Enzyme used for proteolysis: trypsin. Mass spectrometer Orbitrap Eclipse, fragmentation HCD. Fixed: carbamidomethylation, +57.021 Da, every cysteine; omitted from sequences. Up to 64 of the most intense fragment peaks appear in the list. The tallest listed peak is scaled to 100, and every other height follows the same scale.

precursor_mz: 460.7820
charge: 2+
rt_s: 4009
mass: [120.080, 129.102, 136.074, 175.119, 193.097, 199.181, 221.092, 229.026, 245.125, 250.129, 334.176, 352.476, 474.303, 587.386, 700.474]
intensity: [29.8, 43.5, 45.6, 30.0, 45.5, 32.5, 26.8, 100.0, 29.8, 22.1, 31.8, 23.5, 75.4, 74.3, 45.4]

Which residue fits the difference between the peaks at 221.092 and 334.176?
Observed 113.084, residue mass 113.084, matched to leucine or isoleucine (L/I).

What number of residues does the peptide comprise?
Peptide length = 8 residues.

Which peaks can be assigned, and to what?
immonium Y at 136.074 | y1 at 175.119 | a2 at 193.097 | b2 at 221.092 | y2-NH3 at 245.125 | b3 at 334.176 | y4 at 474.303 | y5 at 587.386 | y6 at 700.474

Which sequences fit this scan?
{"GYLIIVSR": 0.99}

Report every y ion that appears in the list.
y1, y4, y5 and y6.

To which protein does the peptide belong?
Vacuolar protein sorting-associated protein 11 homolog (VPS11, Q9H270), residues 281 to 288.

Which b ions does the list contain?
b2 and b3.

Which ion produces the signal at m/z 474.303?
At m/z 474.303: y4, corresponding to the last 4 residues (IVSR), charge 1+.